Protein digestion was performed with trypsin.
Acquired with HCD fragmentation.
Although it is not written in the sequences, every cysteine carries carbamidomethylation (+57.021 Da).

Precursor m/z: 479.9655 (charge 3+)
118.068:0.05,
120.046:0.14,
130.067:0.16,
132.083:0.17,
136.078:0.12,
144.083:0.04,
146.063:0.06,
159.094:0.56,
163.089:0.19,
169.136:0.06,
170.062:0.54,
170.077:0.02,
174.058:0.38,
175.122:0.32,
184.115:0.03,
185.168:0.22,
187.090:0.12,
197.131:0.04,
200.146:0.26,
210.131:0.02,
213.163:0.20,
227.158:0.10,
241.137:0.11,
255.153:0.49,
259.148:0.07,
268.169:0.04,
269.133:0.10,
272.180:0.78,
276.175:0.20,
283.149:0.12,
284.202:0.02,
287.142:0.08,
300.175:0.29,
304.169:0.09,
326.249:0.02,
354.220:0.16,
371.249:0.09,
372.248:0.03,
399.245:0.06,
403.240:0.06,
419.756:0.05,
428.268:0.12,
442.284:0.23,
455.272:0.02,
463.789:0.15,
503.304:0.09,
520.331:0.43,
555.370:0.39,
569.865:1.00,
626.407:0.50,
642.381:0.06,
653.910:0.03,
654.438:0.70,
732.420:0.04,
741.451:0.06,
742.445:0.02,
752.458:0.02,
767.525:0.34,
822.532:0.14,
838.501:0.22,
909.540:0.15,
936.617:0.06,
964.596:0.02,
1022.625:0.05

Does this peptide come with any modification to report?
No modifications to list.

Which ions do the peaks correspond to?
175.12 -> y1 +R | 503.30 -> y5 | 428.27 -> y8++ +PVR | 463.79 -> y9++ +A | 520.33 -> y10++ +L | 569.87 -> y11++ +V | 626.41 -> y12++ +L | 300.18 -> b2 +WL | 399.25 -> b3 +V | 1022.63 -> b9 | 642.38 -> y6-NH3 | 741.45 -> y7-NH3 | 838.50 -> y8-NH3 | 419.76 -> y8-NH3++ | 909.54 -> y9-NH3 | 455.27 -> y9-NH3++ | 272.18 -> a2 | 371.25 -> a3 | 169.14 -> internal PV-CO | 185.17 -> internal LV-CO | 197.13 -> internal PV | 213.16 -> internal LV | 268.17 -> internal APV | 284.20 -> internal VLA | 326.25 -> internal LVL | 159.09 -> W immonium

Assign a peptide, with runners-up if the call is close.
WLVLAPVRSGALR
ID confidence: near certain

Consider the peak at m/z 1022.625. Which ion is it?
Ion: b9. m/z: 1022.625. Corresponds to the first 9 residues (WLVLAPVRS), charge 1+.

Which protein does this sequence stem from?
Essential MCU regulator, mitochondrial (SMDT1, Q9H4I9), residues 8 to 20.